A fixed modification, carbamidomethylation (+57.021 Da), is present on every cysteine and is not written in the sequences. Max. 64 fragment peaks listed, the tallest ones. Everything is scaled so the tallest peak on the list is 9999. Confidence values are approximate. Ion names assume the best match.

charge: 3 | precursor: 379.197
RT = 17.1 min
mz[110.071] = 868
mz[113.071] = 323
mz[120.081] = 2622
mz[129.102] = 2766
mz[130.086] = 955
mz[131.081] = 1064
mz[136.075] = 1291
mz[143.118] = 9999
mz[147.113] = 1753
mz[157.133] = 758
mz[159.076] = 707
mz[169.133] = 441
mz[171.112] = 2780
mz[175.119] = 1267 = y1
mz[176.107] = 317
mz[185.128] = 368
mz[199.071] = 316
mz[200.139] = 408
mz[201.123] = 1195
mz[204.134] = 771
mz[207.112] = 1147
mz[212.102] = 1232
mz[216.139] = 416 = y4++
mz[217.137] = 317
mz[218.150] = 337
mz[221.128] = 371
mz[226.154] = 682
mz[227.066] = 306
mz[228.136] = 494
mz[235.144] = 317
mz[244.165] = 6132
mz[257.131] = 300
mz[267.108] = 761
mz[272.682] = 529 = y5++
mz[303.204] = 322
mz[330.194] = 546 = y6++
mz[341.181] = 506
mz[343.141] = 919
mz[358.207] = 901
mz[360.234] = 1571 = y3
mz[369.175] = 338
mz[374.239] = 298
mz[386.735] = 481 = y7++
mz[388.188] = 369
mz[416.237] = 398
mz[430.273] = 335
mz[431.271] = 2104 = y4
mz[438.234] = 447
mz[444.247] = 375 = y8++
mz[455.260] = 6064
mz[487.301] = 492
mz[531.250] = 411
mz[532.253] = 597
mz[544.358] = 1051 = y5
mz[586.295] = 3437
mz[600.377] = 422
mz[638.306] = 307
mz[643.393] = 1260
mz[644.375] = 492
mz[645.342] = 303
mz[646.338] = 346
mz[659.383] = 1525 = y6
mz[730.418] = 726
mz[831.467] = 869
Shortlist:
#1 M[+15.9949]TDLDLAGKR (high, 90%)
Mods: oxidation on M1 | Bonds covered: 7 of 9 | Measured neutral mass: 1134.569 Da | Residues the ladder does not order: M1-T2, G8-K9

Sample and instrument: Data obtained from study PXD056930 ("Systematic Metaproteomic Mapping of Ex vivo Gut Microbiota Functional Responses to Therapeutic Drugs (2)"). Ex vivo fecal microbiota cultured with drugs; proteins trypsin-digested; label-free nanoLC-MS/MS on C18 tip column, 1 h gradient, Orbitrap Exploris 480, DDA top-15 HCD. Conditions of this sample: organism: human gut metagenome; material: feces (ex vivo cultured gut microbiota). The sample was digested using trypsin. Mass spectrometer Orbitrap Exploris 480, fragmentation HCD.